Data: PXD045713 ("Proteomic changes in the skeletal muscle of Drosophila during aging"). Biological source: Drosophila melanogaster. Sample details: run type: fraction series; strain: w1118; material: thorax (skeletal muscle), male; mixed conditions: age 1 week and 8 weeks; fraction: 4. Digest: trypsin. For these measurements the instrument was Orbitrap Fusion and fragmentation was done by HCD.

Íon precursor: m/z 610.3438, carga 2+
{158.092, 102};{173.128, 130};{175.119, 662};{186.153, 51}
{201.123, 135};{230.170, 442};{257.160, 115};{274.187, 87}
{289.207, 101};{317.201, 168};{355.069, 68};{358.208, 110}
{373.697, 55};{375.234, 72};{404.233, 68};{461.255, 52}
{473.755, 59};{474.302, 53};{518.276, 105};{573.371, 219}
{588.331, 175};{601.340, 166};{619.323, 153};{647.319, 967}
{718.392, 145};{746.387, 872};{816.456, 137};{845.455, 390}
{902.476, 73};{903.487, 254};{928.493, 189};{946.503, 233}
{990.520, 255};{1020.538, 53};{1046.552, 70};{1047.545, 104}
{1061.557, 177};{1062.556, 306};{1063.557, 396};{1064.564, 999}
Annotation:
  158.09 y1-NH3
  173.13 internal VT-CO
  175.12 y1
  201.12 internal VT
  230.17 tag ion
  257.16 y2-NH3
  274.19 y2
  289.21 a1
  317.20 b1
  358.21 y3-NH3
  375.23 y3
  404.23 b2
  461.26 b3
  474.30 y4
  518.28 b4
  573.37 y5
  601.34 p-H2O^2
  619.32 a5
  647.32 b5
  718.39 a6
  746.39 b6
  816.46 y8
  845.46 b7
  903.49 y9
  928.49 b8-H2O
  946.50 b8
Proposed peptide: (+229.16)-SSGGEVVTVR - firm, 99%
Bond coverage: 9 of 9; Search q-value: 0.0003; Residues the ladder does not order: none